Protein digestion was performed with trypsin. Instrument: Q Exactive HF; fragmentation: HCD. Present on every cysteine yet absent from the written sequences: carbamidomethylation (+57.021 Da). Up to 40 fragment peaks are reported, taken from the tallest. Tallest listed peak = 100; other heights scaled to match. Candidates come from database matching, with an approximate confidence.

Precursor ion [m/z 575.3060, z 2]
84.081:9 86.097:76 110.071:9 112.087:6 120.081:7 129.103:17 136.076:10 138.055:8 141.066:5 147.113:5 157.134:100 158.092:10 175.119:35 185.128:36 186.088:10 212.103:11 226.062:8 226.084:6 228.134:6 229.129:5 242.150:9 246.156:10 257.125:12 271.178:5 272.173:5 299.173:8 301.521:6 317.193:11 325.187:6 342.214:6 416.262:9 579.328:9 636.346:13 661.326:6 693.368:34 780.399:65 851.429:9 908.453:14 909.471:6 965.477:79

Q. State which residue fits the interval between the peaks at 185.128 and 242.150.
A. Taking the difference yields 57.022, in agreement with glycine (G), residue mass 57.021.

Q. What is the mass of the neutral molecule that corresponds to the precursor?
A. By the relation M = (m/z − 1.00728) × 2, M is 1148.597 Da.

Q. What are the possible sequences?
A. ALGGASGGYVAAR (prob. 0.99)

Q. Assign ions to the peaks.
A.
mz,ion
86.097,immonium L/I
112.087,immonium R-NH3
136.076,immonium Y
157.134,a2
158.092,y1-NH3
175.119,y1
185.128,b2
186.088,int GGA
228.134,int LGG
229.129,y2-NH3
242.150,b3
246.156,y2
271.178,a4
299.173,b4
317.193,y3
416.262,y4
579.328,y5
636.346,y6
693.368,y7
780.399,y8
851.429,y9
908.453,y10
965.477,y11